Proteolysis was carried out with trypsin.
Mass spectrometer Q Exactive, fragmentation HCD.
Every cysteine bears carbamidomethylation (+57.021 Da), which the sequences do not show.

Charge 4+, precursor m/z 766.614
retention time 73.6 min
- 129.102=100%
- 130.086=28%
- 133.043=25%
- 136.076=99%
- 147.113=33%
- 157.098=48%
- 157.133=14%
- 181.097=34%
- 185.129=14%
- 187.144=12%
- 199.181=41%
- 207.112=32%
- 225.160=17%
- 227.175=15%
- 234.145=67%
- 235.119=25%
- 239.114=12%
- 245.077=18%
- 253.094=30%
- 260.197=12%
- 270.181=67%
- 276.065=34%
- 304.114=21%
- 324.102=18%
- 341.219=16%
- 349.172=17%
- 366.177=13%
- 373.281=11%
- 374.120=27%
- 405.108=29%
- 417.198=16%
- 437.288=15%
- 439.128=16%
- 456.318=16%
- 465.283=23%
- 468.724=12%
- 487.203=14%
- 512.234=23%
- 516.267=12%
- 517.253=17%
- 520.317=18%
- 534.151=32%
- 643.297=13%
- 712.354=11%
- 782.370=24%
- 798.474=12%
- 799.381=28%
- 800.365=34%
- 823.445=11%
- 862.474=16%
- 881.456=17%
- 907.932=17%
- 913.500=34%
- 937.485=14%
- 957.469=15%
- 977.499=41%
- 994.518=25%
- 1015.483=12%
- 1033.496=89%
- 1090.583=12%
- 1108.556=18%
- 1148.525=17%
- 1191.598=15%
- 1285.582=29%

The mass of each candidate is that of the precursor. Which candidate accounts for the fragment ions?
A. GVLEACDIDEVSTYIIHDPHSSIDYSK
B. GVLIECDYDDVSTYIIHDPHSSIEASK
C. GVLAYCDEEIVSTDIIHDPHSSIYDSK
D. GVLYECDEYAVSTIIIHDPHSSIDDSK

GVLAYCDEEIVSTDIIHDPHSSIYDSK, choice C.

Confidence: 99%
Fragment assignments:
147.113: y1
234.145: y2
349.172: y3
512.234: y4
712.354: y6
799.381: y7
468.724: y8(2+)
1033.496: y9
517.253: y9(2+)
1148.525: y10
1285.582: y11
643.297: y11(2+)
907.932: y16(2+)
957.469: y17(2+)
157.098: b2
270.181: b3
341.219: b4
130.086: y1-NH3
1015.483: y9-H2O
129.102: a2
157.133: int(LA-CO)
185.129: int(LA)
199.181: int(II-CO)
227.175: int(II)
235.119: int(PH)
245.077: int(DE)
253.094: int(HD)
276.065: int(CD)
304.114: int(STD)
324.102: int(YC)
366.177: int(IHD)
374.120: int(DEE)
405.108: int(CDE)
417.198: int(STDI)
439.128: int(YCD)
487.203: int(DEEI)
534.151: int(CDEE)
133.043: C(cam) immonium
136.076: Y immonium